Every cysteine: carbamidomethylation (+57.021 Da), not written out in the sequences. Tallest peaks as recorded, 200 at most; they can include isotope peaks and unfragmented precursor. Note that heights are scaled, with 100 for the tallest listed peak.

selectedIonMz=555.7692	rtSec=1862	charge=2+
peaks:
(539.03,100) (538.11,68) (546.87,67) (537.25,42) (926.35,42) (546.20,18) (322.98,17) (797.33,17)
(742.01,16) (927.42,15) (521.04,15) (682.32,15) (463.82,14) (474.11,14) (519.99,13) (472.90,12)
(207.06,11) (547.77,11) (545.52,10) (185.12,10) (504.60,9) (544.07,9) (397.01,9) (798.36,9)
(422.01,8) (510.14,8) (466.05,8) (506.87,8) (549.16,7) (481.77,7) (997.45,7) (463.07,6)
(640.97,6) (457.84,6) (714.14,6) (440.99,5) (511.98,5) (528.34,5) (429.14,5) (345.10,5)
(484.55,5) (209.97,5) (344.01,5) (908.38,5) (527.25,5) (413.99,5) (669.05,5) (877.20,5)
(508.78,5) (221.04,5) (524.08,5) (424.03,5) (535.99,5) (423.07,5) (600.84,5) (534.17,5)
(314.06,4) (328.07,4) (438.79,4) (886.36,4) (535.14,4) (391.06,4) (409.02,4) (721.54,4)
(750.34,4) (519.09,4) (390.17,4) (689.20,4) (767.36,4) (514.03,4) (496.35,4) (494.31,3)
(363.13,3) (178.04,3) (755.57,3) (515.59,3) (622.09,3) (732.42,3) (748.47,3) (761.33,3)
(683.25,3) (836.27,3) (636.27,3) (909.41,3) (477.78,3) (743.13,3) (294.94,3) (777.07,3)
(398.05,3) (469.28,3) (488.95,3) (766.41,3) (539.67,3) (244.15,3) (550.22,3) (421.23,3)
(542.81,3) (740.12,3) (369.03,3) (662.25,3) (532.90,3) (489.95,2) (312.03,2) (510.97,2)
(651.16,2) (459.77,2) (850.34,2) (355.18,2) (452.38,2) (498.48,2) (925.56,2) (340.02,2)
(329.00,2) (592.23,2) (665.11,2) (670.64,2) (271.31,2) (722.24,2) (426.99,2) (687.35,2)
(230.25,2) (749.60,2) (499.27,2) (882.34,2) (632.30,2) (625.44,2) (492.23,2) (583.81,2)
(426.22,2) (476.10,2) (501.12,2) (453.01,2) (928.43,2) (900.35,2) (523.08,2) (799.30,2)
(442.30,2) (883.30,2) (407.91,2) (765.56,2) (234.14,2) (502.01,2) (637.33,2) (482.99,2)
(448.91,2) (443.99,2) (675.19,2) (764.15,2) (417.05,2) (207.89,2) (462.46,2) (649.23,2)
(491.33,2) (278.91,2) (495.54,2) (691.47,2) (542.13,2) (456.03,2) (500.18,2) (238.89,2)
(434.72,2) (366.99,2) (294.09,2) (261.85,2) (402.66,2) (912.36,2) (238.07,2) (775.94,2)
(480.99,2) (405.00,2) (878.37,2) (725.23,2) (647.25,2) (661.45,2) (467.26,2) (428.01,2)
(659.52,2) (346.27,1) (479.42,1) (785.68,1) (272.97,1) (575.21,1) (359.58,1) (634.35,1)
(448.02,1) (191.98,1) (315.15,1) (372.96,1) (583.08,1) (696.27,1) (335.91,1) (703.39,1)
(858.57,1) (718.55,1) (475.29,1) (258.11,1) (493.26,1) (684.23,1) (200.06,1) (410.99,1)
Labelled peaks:
ion	m/z
y4	510.14
y6	682.32
y7	797.33
y8	926.35
y8^2	463.82
y9	997.45
b2	185.12
b3	314.06
b4	429.14
y4-H2O	492.23
y8-H2O	908.38
p-H2O^2	546.87
y4 M+1	510.97
y6 M+1	683.25
y7 M+1	798.36
y8 M+1	927.42
Putative IDs:
1. LAEDGDIYSK	99%
PTMs: none; Chemical formula: C48H75N11O19; Theoretical neutral mass: 1109.5241 Da; Error: -0.2 ppm; Cleavages seen: 5 of 9; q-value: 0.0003; Precursor neutral mass: 1109.524 Da

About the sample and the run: The digesting enzyme was trypsin. Which fragmentation method? CID. Fragment tolerance: 0.5 m/z.